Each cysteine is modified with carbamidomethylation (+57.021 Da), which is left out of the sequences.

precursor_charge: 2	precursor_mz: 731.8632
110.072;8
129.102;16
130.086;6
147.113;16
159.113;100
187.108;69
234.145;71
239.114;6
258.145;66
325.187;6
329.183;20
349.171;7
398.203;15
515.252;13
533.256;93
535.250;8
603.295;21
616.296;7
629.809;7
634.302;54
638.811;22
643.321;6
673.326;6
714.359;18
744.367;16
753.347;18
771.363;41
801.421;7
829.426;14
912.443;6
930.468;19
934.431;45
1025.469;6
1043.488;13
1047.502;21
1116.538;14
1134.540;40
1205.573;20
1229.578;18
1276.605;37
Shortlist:
1) SVAASLYHTPSDSK - confident
Elemental formula: C63H99N17O23
Theoretical neutral mass: 1461.7100 Da
Mass error: +1.3 ppm
Intensity explained: 91%
Bonds covered: 11 of 13
Protein: Probable helicase senataxin (SETX, Q7Z333)
Residues: 2503-2516
Precursor neutral mass: 1461.712 Da
Order not fixed by the main ion series: S1-V2, P10-S11
Explained peaks:
  159.113 a2
  533.256 y5
  234.145 y2
  187.108 b2
  258.145 b3
  634.302 y6
  934.431 y8
  771.363 y7
  1134.540 y10
  1276.605 y12
  638.811 y12^2+
  603.295 y11^2+
  1047.502 y9
  1205.573 y11
  329.183 b4
  930.468 b9
  753.347 y7-H2O
  1229.578 b12
  147.113 y1
  129.102 y1-H2O
  398.203 b5-H2O
  829.426 b8
  1116.538 y10-H2O
  515.252 y5-H2O
  110.072 immonium H
  629.809 y12-H2O^2+
  801.421 a8
  616.296 y6-H2O
  349.171 y3
  130.086 y1-NH3
  239.114 int(HT)

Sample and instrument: Sampled organism(s): Homo sapiens. Method used for fragmentation: HCD.